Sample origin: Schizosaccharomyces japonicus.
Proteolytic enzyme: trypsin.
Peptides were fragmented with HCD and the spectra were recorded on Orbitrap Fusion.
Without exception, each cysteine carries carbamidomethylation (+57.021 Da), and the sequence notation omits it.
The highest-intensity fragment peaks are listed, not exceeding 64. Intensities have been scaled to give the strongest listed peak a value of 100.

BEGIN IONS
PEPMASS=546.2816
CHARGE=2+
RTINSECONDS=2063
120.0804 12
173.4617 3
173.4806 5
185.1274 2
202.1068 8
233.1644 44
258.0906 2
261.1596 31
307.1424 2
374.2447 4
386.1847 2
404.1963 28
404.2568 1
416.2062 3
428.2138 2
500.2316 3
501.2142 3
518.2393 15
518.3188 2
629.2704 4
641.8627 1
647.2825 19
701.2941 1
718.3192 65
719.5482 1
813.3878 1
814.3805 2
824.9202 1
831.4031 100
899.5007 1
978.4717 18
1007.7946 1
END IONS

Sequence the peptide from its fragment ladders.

For precursor m/z 546.2816 and charge 2+: neutral mass 1090.549 Da.

Beginning at water plus a proton (19.018), read the y ions from the C-terminus:
y2 307.1424: +288.1246 = a gap that may be C(+57.02) + K (this step gives no order)
y3 404.1963: +97.0539 = P
y4 518.2393: +114.0430 = N
y5 647.2825: +129.0432 = E
y6 718.3192: +71.0367 = A
y7 831.4031: +113.0839 = L/I
y8 978.4717: +147.0686 = F
Between the last y ion and the whole peptide (MH+): 113.08 = L/I

b ladder from the N-terminus, baseline proton = 1.007:
b2 261.1596: +260.1523 = a gap that may be F + L/I (this step gives no order)
b3 374.2447: +113.0851 = L/I

Partial sequence: LFLAENP[288.1246]. Any L could be I.

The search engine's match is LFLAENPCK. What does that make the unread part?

Gap 288.1246 -> C[Carbamidomethyl]K (288.126)
The whole peptide comes to 1090.548 Da, against 1090.549 measured.

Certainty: 99%
Peaks accounted for: 307.1424 [y2], 404.1963 [y3], 518.2393 [y4], 647.2825 [y5], 718.3192 [y6], 831.4031 [y7], 416.2062 [y7^2], 978.4717 [y8], 261.1596 [b2], 374.2447 [b3], 386.1847 [y3-H2O], 500.2316 [y4-H2O], 501.2142 [y4-NH3], 629.2704 [y5-H2O], 701.2941 [y6-NH3], 813.3878 [y7-H2O], 814.3805 [y7-NH3], 233.1644 [a2], 185.1274 [internal LA], 258.0906 [internal PC], 428.2138 [internal LAEN], 120.0804 [imm. F]